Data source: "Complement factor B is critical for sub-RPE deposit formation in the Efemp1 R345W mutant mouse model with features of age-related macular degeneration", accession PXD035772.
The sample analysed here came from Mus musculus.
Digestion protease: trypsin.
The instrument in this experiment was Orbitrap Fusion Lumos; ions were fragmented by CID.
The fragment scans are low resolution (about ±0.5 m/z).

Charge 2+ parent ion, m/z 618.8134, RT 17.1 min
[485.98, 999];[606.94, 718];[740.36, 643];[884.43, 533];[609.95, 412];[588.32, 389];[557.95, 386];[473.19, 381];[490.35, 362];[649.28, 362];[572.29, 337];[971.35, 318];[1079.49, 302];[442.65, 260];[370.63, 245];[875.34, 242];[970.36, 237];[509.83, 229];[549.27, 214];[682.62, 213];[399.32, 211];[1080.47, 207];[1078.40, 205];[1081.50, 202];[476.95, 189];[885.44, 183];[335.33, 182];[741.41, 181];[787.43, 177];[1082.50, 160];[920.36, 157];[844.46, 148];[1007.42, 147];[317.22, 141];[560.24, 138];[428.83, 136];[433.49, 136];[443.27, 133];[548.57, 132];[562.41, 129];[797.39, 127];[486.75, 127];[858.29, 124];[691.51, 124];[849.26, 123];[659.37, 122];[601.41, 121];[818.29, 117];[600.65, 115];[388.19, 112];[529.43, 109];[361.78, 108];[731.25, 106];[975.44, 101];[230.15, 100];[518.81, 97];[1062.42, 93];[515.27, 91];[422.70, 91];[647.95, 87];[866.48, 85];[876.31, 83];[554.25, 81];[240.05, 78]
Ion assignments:
  317.22 b1
  388.19 b2
  560.24 a4 or y5-18
  588.32 b4
  609.95 p-18^2+
  649.28 y6
  659.37 b5
  787.43 b6
  844.46 b7
  849.26 y8
  920.36 y9
  975.44 b8
  1062.42 b9
First choice: (tmt)-SAAEAQGMSR
Match confidence: 99%
Elemental formula: C46[13C]4H86N15[15N]O18S
Calculated monoisotopic mass: 1235.6131 Da
Mass error: -0.7 ppm
Matched intensity: 18%
Bond coverage: 8 of 9
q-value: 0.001
Source protein: Complexin-3 (Cplx3, Q8R1B5)
Neutral mass: 1235.612 Da
Stretches of unproven order: A3-E4